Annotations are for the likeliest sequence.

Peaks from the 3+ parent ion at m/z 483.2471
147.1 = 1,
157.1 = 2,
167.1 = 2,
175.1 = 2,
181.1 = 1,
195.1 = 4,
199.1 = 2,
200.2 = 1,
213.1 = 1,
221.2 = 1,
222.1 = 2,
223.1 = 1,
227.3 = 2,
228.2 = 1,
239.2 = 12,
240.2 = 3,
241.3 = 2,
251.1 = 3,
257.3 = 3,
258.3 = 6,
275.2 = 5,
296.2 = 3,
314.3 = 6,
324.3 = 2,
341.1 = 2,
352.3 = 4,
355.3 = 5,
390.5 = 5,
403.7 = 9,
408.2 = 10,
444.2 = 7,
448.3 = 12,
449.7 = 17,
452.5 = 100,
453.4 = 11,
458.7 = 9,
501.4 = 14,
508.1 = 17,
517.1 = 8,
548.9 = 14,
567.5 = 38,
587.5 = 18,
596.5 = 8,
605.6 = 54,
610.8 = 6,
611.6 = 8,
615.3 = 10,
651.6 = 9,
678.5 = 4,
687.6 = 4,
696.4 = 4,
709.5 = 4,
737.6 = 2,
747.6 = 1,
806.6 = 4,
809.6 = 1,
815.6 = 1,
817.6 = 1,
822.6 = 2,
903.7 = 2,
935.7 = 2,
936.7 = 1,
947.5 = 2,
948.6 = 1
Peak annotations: [(275.2, "y2 +QK"), (501.4, "y4 +PE"), (615.3, "y5 +N"), (548.9, "y9(2+)"), (605.6, "y10(2+) +L"), (449.7, "y11(3+) +H"), (239.2, "b2 +TH"), (352.3, "b3 +L"), (947.5, "b8"), (587.5, "b10(2+) +PE"), (651.6, "b11(2+) +Q"), (257.3, "y2-18"), (596.5, "y10-18(2+)"), (408.2, "b7-18(2+)"), (324.3, "a3")]
Candidate sequences: {"THLSLSH(cam)NPEQK": "65%"}
Measured neutral mass: 1446.719 Da

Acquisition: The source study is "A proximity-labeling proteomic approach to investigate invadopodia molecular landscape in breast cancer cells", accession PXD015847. This one is from Homo sapiens. Recorded for this sample: strain: MDA-MB-231; material: cells; extract: avidin pulldown of biotinylated proteins. Enzyme: trypsin. Instrument | LTQ Orbitrap Velos. Fragment tolerance: 0.5 m/z.